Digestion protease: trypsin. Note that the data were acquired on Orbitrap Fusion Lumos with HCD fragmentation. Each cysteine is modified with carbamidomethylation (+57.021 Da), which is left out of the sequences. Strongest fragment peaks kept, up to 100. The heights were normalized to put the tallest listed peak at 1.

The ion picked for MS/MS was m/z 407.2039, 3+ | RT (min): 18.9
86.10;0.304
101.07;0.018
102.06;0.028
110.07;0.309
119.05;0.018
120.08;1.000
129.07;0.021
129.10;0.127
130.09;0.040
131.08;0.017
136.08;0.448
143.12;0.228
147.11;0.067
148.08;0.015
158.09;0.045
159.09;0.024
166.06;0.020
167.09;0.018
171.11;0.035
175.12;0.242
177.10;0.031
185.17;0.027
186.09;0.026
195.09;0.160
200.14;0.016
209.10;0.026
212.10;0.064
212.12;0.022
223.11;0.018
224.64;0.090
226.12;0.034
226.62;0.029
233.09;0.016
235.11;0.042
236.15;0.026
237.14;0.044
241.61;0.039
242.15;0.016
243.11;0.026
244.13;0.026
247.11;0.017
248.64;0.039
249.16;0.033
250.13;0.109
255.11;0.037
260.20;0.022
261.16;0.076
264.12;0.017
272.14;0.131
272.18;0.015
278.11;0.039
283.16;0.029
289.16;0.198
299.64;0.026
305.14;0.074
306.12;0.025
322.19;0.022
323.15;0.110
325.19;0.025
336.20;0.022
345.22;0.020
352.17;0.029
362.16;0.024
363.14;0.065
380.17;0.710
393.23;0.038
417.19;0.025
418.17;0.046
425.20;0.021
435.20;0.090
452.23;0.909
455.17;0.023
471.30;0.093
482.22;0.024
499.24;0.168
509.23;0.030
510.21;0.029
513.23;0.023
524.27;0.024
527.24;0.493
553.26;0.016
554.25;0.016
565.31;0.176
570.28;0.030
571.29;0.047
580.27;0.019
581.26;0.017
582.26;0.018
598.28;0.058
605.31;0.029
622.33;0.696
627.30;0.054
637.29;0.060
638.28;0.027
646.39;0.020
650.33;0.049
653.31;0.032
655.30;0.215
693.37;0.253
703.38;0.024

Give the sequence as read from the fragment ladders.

Since the precursor at m/z 407.2039 has charge 3+, its neutral mass is 1218.590 Da.

Series: y; read from: C-terminus; start: water plus a proton (19.018):
y1 175.12: +156.10 = R
y2 289.16: +114.04 = N
y3 452.23: +163.07 = Y
y4 565.31: +113.08 = L/I
y5 622.33: +57.02 = G
y6 693.37: +71.04 = A
From the last y ion to the intact peptide (MH+): 526.23 = residues not identified by this step

b ions read from the N-terminal end; the starting point is a proton (1.007):
b2 195.09: +194.08 = maybe G + H; order not shown
b3 323.15: +128.06 = Q
b4 380.17: +57.02 = G
b5 527.24: +147.07 = F
b6 598.28: +71.04 = A
b7 655.30: +57.02 = G

What the steps support is (194.08 Da)QGFAGLYNR; they leave the rest open. Read L as L or I.

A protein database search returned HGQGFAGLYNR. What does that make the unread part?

HG weighs 194.080, for the gap of 194.08.
Peptide mass: 1218.589 Da (calculated).

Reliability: 99%
Peak assignments: 86.10: imm. L/I, 101.07: imm. Q, 110.07: imm. H, 120.08: imm. F, 129.07: internal AG, 136.08: imm. Y, 143.12: internal GL-28, 158.09: y1-17, 167.09: a2, 171.11: internal GL, 175.12: y1, 186.09: internal GQ, 195.09: b2, 226.62: y3^2, 242.15: internal AGL, 243.11: internal GQG, 264.12: b5^2, 272.14: y2-17, 278.11: internal YN, 283.16: y4^2, 289.16: y2, 299.64: b6^2, 305.14: b3-18, 306.12: b3-17, 323.15: b3, 352.17: a4, 362.16: b4-18, 363.14: b4-17, 380.17: b4, 435.20: y3-17, 452.23: y3, 499.24: a5, 509.23: b5-18, 510.21: b5-17, 527.24: b5, 565.31: y4, 570.28: a6, 580.27: b6-18, 581.26: b6-17, 598.28: b6, 605.31: y5-17, 622.33: y5, 627.30: a7, 637.29: b7-18, 655.30: b7, 693.37: y6